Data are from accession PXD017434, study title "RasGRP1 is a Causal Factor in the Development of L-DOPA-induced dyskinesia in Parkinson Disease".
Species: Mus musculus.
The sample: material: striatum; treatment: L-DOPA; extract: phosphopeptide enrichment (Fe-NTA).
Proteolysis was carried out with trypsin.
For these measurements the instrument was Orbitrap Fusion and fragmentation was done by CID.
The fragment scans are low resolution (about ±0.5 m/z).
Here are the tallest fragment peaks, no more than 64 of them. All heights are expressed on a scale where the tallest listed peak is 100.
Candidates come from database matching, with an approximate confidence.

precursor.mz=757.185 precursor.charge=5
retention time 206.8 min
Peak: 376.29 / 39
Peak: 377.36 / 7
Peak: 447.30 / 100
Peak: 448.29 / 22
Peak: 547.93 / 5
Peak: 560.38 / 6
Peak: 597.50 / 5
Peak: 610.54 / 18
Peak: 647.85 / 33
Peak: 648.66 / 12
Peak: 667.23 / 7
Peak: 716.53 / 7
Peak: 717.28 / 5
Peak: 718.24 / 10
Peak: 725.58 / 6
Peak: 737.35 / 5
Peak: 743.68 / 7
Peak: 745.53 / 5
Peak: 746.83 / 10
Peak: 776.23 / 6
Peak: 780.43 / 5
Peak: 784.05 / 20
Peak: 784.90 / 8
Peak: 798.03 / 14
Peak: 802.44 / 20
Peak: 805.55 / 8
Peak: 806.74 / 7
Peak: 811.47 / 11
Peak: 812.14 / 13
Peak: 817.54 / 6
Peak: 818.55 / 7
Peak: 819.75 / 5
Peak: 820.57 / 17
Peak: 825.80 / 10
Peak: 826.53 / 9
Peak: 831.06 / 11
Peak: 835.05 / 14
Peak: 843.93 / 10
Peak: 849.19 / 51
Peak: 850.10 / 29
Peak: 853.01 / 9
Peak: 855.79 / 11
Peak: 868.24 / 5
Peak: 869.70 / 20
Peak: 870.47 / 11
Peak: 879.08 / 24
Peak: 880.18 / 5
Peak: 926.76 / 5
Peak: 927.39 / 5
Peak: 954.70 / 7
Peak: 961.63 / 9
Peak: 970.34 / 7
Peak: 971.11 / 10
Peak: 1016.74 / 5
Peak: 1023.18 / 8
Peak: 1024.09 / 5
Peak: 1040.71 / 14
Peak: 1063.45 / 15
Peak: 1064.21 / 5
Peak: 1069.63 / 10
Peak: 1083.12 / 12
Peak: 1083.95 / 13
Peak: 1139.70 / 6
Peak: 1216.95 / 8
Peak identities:
376.29,y1 +K[TMT6plex]
447.30,y2 +A
560.38,y3 +L
718.24,y5 +AS
805.55,y6 +S
610.54,y10²⁺
1023.18,y18²⁺
780.43,b5
869.70,b14²⁺
1083.12,b18²⁺
1139.70,b19²⁺ +L
547.93,b9-H3PO4²⁺
647.85,b11-H3PO4²⁺
961.63,b16-H2O²⁺
377.36,y1 isotope
448.29,y2 isotope
Proposed peptides:
* [TMT6plex]-HLSNVSS[Phospho]TGSIDMVDSPQLATLADEVSASLAK[TMT6plex] (unlikely, 25%)
* [TMT6plex]-HLSNVSST[Phospho]GSIDMVDSPQLATLADEVSASLAK[TMT6plex] (unlikely, 20%)
* [TMT6plex]-HLSNVSSTGS[Phospho]IDMVDSPQLATLADEVSASLAK[TMT6plex] (unlikely, 20%)
* [TMT6plex]-HLSNVS[Phospho]STGSIDMVDSPQLATLADEVSASLAK[TMT6plex] (unlikely, 15%)
* something unlisted (unlikely, 20%)